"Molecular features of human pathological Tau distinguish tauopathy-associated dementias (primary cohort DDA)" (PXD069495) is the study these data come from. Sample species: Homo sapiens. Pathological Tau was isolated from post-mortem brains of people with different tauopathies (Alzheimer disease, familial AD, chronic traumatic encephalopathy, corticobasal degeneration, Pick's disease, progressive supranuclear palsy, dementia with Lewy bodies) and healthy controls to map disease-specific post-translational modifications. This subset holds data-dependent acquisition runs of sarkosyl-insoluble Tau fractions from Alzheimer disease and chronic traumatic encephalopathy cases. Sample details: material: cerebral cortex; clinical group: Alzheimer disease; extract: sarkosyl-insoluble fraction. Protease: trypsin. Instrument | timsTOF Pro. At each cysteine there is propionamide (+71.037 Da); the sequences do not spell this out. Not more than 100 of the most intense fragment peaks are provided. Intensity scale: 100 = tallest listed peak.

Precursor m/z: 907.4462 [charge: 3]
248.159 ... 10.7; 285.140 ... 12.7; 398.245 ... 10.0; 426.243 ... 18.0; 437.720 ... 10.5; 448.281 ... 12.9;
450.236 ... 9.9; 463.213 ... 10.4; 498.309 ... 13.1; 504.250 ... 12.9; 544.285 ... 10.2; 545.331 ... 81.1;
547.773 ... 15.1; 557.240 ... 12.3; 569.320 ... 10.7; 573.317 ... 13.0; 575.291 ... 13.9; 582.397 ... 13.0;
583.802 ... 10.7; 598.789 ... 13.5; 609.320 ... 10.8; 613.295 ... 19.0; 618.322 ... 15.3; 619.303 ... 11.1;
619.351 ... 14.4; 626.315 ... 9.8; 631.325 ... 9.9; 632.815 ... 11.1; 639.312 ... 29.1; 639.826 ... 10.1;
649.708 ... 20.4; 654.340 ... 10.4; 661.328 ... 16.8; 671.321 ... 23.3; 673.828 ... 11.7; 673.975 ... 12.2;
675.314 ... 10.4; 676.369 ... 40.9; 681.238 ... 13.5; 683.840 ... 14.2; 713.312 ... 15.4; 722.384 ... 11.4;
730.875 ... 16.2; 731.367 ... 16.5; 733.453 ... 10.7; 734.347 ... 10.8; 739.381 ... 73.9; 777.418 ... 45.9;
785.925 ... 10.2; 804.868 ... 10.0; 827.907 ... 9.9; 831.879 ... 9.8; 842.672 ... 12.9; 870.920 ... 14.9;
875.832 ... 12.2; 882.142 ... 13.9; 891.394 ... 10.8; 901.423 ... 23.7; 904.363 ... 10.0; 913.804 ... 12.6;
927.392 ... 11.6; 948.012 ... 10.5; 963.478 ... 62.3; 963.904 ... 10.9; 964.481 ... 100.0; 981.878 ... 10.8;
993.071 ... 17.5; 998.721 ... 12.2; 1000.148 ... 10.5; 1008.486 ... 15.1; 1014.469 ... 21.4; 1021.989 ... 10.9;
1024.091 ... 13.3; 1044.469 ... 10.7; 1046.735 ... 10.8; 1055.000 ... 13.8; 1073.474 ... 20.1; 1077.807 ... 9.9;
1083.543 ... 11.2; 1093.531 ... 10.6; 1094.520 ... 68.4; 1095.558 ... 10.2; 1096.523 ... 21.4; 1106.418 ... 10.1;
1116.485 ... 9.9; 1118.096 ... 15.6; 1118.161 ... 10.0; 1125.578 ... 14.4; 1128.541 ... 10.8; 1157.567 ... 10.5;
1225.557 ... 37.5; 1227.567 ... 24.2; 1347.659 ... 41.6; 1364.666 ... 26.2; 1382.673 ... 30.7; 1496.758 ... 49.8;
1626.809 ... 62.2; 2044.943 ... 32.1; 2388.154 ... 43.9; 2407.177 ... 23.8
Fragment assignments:
- y2, 248.159
- y4, 448.281
- y5, 545.331
- y6, 676.369
- y7, 777.418
- y9, 963.478
- y10, 1094.520
- y10++, 547.773
- y11, 1225.557
- y11++, 613.295
- b4, 398.245
- b9, 1008.486
- b13, 1382.673
- b15, 1626.809
- b19, 2044.943
- b6-NH3, 609.320
- b12-H2O++, 639.312
- b13-H2O, 1364.666
- b14-H2O++, 739.381
- b16-NH3++, 870.920
- b19-NH3++, 1014.469
- precursor-H2O+++, 901.423
Peptide candidates:
1. GLQVVEHACSVTSLMMGETMPSITK (90%)
Mods: only the fixed ones
Chemical formula: C114H194N30O38S4
Monoisotopic mass: 2719.3053 Da
Precursor mass error: +4.2 ppm
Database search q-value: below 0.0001
Neutral mass: 2719.317 Da